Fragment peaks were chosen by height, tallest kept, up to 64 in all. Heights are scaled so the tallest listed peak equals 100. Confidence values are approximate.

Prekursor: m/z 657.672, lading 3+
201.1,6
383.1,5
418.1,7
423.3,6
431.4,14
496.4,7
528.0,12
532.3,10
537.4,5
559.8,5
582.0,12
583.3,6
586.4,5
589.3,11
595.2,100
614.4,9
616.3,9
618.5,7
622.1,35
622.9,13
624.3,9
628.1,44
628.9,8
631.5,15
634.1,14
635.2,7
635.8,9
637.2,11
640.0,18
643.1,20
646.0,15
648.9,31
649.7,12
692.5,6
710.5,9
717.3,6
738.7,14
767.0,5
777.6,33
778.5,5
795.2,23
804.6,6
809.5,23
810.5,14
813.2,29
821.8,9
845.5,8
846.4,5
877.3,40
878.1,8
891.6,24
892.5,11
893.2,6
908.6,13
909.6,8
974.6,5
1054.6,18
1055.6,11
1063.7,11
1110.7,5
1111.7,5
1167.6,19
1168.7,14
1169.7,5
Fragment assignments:
418.1: y(4)+
431.4: y(8)++
1063.7: y(10)+
532.3: y(10)++
582.0: y(11)++
631.5: y(12)++
738.7: y(14)++
795.2: y(15)++
383.1: b(3)+
496.4: b(4)+
710.5: b(6)+
809.5: b(7)+
908.6: b(8)+
1110.7: b(10)+
1167.6: b(11)+
777.6: b(14)++
813.2: b(15)++
877.3: b(16)++
628.1: b(17)+++
201.1: y(2)-H2O+
692.5: b(6)-H2O+
810.5: b(7)+ isotope
909.6: b(8)+ isotope
1168.7: b(11)+ isotope
Best hit: [Carbamidomethyl]-TSHITIVVSDGKEEAKEA
P(correct): 0.60
Competing matches: TSH[Carbamidomethyl]ITIVVSDGKEEAKEA (confidence 0.25)
The doubt is over which residue is modified.
Source protein: Large ribosomal subunit protein uL22 (rplV, A6QJ87) | Position in protein: 100-117 | Taxon: Staphylococcus aureus | Measured neutral mass: 1969.994 Da

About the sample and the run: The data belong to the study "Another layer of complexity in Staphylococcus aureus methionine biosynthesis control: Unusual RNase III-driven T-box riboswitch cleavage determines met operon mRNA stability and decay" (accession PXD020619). Sample source (organism): Staphylococcus aureus subsp. aureus str. Newman. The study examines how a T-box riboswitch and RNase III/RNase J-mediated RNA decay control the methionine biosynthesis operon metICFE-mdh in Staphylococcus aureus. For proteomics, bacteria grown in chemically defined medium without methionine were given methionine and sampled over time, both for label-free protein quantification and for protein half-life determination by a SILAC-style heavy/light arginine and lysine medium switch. Experimental condition: strain: Newman; material: cells; medium: chemically defined medium without methionine; treatment: methionine addition after methionine deprivation; dose: 10 mM methionine; time: 60 min after methionine addition; method: Orbitrap Elite, label-free. enzyme=trypsin. The peptide ions were fragmented by CID. Fragment m/z values are accurate only to about 0.5.